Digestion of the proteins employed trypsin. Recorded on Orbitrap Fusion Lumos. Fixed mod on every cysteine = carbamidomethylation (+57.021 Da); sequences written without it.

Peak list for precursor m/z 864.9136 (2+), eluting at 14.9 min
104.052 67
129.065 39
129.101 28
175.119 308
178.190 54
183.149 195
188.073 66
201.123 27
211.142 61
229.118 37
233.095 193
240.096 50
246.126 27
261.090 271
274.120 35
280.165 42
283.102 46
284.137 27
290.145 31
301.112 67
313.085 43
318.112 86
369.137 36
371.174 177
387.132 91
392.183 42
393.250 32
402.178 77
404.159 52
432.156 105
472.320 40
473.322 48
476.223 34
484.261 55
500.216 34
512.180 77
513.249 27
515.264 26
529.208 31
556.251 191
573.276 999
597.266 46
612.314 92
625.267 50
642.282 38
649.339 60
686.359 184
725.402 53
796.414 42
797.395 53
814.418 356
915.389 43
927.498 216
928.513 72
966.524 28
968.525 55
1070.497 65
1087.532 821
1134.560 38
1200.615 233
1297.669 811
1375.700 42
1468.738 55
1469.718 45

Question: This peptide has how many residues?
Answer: Residues: 14.

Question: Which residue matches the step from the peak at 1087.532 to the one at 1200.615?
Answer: Measured gap 113.083 versus residue mass 113.084: a match to leucine or isoleucine (L/I).

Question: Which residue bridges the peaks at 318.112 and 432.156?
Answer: The residue mass of asparagine (N) is 114.043, which matches the gap of 114.044.

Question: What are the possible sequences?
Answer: MEGNPICIQIPWDR - 0.99

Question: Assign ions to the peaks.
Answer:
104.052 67 imm. M
129.065 39 ?
129.101 28 ?
175.119 308 y1
178.190 54 ?
183.149 195 internal-PI-CO
188.073 66 ?
201.123 27 ?
211.142 61 internal-PI
229.118 37 ?
233.095 193 a2
240.096 50 ?
246.126 27 internal-IC-CO
261.090 271 b2
274.120 35 internal-IC
280.165 42 ?
283.102 46 internal-EGN-H2O
284.137 27 internal-PW
290.145 31 y2
301.112 67 internal-EGN
313.085 43 ?
318.112 86 b3
369.137 36 ?
371.174 177 internal-PIC
387.132 91 ?
392.183 42 ?
393.250 32 ?
402.178 77 internal-CIQ
404.159 52 a4
432.156 105 b4
472.320 40 ?
473.322 48 ?
476.223 34 y3
484.261 55 internal-PICI
500.216 34 ?
512.180 77 b5-NH3
513.249 27 ?
515.264 26 internal-ICIQ
529.208 31 b5
556.251 191 y4-NH3
573.276 999 y4
597.266 46 ?
612.314 92 internal-PICIQ
625.267 50 b6-NH3
642.282 38 ?
649.339 60 y10++
686.359 184 y5
725.402 53 internal-PICIQI
796.414 42 y6-H2O
797.395 53 y6-NH3
814.418 356 y6
915.389 43 ?
927.498 216 y7
928.513 72 ?
966.524 28 ?
968.525 55 ?
1070.497 65 y8-NH3
1087.532 821 y8
1134.560 38 ?
1200.615 233 y9
1297.669 811 y10
1375.700 42 ?
1468.738 55 y12
1469.718 45 ?

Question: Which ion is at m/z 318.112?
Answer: m/z 318.112 is assigned as b3, that is, the first 3 residues (MEG), charge 1+.

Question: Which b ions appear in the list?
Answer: b2, b3, b4 and b5.

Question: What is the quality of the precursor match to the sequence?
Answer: The deviation from the calculated m/z of 864.9134 is +0.2 ppm.